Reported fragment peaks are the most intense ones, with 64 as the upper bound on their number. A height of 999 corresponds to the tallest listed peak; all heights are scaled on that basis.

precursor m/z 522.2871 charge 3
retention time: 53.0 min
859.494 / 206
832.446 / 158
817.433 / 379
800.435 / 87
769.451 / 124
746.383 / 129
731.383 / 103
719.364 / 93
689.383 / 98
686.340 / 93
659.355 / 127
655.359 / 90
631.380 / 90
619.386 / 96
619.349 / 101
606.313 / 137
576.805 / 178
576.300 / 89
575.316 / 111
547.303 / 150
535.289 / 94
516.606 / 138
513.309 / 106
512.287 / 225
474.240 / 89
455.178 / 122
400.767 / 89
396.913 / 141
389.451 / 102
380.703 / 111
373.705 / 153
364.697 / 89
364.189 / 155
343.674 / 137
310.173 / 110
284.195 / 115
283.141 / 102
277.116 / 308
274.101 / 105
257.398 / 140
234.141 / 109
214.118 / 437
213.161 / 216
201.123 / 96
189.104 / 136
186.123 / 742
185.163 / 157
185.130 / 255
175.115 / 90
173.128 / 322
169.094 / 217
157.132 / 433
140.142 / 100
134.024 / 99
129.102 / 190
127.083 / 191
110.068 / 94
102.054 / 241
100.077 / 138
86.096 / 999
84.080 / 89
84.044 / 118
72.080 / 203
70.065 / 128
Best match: NVSIYK(carb)AQASALEK
Probability: 40%
Alternatives: anything else (60%)
Precursor neutral mass: 1563.839 Da
Interpreted peaks:
V immonium	72.080
E-H2O immonium	84.044
K-NH3 immonium	84.080
L/I immonium	86.096
E immonium	102.054
y1-H2O	129.102
a2	186.123
b2	214.118
b3-H2O	283.141
y7-H2O^2	364.697
y7^2	373.705
b8^2	474.240
precursor-NH3^3	516.606
y5	547.303
y10^2	576.300
y8	817.433

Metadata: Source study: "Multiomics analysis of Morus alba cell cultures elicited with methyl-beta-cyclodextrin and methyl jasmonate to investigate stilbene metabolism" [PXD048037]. Species: Morus alba. The sample: material: suspension culture cells; extract: total protein, phenol extraction, tryptic digest. Digested with trypsin. Instrument: 6550 iFunnel Q-TOF LC/MS; fragmentation: CID.